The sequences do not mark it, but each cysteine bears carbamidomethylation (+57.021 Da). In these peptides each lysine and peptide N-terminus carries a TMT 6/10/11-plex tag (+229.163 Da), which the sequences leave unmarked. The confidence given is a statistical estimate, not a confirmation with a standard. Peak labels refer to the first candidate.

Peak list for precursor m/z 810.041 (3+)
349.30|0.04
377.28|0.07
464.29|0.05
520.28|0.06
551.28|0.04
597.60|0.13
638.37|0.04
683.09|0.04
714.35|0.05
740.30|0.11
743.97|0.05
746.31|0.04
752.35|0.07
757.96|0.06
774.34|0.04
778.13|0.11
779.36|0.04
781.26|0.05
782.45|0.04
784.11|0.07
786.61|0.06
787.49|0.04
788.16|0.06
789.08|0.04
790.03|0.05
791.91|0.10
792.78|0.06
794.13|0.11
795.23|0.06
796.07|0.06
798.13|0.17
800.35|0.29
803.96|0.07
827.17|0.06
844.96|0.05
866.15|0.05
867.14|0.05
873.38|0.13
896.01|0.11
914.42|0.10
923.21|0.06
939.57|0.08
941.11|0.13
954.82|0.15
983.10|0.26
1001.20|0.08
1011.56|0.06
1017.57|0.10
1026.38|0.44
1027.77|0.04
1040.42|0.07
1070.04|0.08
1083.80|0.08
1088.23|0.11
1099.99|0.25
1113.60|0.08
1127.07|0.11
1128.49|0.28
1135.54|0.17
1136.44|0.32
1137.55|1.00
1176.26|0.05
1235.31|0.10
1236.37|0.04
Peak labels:
mz,ion
597.60,b_12^2+ or y_21^3+
683.09,y_7
714.35,b_14^2+
740.30,y_8
781.26,a_7
827.17,y_9
844.96,b_17^2+
866.15,b_8
873.38,b_18^2+
896.01,y_21^2+
923.21,b_9
954.82,b_19^2+
1001.20,y_11
1026.38,y_24^2+
1040.42,b_22^2+
1083.80,b_23^2+
1088.23,y_12
1127.07,b_24^2+
1235.31,y_13
1236.37,y_13 13C
Top hit: FSSSGGGGGGGRFSSSSGYGGGSSR
Conf.: confident
PTMs: only the fixed ones
Formula: C96[13C]4H151N32[15N]O38
Matched intensity: 29%
Protein's organism: Homo sapiens
Measured neutral mass: 2427.101 Da

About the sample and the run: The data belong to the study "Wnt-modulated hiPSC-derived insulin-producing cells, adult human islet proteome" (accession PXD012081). The sample under study is from Homo sapiens. The sample: run type: fraction series; material: hiPSC-derived pancreatic endocrine cells and adult pancreatic islets (mixed in TMT pool); extract: basic pH reversed-phase peptide fraction. Proteolytic enzyme: trypsin. Mass spectrometer: Orbitrap Fusion. Fragmentation method: CID. Fragment masses are of low resolution, good to about 0.5 m/z.